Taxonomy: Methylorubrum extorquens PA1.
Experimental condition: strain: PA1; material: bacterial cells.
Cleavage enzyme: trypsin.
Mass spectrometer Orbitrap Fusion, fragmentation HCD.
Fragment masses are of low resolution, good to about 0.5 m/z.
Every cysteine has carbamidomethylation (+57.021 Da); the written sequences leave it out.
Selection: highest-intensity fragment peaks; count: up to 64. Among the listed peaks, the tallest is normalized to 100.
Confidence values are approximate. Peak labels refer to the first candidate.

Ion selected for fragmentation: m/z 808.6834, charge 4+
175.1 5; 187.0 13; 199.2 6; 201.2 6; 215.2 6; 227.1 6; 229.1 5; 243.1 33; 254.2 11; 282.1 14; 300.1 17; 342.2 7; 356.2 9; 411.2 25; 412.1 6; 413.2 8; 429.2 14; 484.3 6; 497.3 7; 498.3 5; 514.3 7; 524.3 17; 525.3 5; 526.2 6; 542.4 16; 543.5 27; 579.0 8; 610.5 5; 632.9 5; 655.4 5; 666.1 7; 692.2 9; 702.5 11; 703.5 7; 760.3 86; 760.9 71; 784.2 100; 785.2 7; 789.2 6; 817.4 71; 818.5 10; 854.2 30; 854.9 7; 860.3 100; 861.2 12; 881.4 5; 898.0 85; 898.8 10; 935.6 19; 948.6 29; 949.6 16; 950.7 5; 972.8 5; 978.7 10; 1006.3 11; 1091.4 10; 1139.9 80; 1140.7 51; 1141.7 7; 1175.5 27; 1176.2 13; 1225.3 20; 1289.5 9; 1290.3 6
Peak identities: 175.1 y1, 187.0 b2, 243.1 y4 2+, 282.1 b3-H2O, 300.1 b3, 411.2 b4-H2O, 412.1 b4-H2O iso1, 429.2 b4, 484.3 y4, 514.3 a5, 524.3 b5-H2O, 525.3 b5-H2O iso1, 542.4 b5, 543.5 y9 2+, 579.0 y10 2+, 632.9 y16 3+, 655.4 b6, 692.2 y12 2+, 702.5 y6, 760.3 y20 3+, 784.2 b7 or y21 3+, 817.4 y7, 818.5 y7 iso1, 860.3 y23 3+, 898.0 y24 3+, 948.6 y16 2+ or y8, 1006.3 y17 2+, 1091.4 y19 2+, 1139.9 y20 2+, 1175.5 y21 2+, 1289.5 y23 2+
Proposed sequence: EGLELIEVAPGIDIERDILAHMDFAPIVR
Chance of being right: 0.99
PTMs: none
Explained intensity: 68%
Bond coverage: 17 of 28
Precursor neutral mass: 3230.704 Da
Order not fixed by the main ion series: E1-G2, E7-V8, G11-I12, I14-D17, H21-M22, F24-A25, P26-V28